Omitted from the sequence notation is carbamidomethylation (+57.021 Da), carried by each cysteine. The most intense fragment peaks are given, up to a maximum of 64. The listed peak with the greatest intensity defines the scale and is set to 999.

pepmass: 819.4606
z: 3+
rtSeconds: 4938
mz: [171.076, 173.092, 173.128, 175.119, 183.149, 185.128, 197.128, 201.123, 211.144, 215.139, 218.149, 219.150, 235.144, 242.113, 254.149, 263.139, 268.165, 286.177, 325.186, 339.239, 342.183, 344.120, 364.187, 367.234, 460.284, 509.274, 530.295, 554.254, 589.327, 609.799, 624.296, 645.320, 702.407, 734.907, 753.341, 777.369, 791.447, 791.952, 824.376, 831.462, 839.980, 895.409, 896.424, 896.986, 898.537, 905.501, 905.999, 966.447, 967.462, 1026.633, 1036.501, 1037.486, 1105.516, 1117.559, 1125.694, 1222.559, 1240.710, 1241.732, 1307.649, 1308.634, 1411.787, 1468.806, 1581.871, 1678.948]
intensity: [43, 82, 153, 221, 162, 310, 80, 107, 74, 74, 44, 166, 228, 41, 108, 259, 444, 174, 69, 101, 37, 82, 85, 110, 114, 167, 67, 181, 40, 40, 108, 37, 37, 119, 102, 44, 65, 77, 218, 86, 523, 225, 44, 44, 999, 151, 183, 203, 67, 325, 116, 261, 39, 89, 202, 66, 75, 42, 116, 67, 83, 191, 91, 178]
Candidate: LATVYVMPLGGNDVKPVIEALTR 99%
PTMs: none
Chemical formula: C111H186N28O32S
Calculated monoisotopic mass: 2455.3509 Da
Precursor error: +3.7 ppm
Intensity explained: 72%
Cleavages seen: 15 of 22
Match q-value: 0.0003
Measured neutral mass: 2455.360 Da
Matched peaks: int(AT) at 173.092; int(TV-CO) at 173.128; y1+ at 175.119; int(PL-CO) at 183.149; b2+ at 185.128; int(PV) at 197.128; int(TV) at 201.123; int(PL) at 211.144; int(LT) at 215.139; int(VY-CO) at 235.144; int(VY) at 263.139; b3-H2O+ at 268.165; b3+ at 286.177; int(PLGG) at 325.186; int(MPL) at 342.183; int(GGND) at 344.120; int(TVY) at 364.187; b4-H2O+ at 367.234; y4+ at 460.284; b5-H2O+ at 530.295; int(PLGGND) at 554.254; y5+ at 589.327; y6+ at 702.407; y14++ at 734.907; y15++ at 791.447; y15++ isotope at 791.952; y16-NH3++ at 831.462; y16++ at 839.980; y17-NH3++ at 896.986; y8+ at 898.537; y17++ at 905.501; y17++ isotope at 905.999; y9+ at 1026.633; y10+ at 1125.694; y11+ at 1240.710; y13+ at 1411.787; y14+ at 1468.806; y15+ at 1581.871; y16+ at 1678.948

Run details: Taxonomy: Hyphomicrobium sp. MC8b. The proteins were cleaved with trypsin. Mass spectrometer: Q Exactive HF.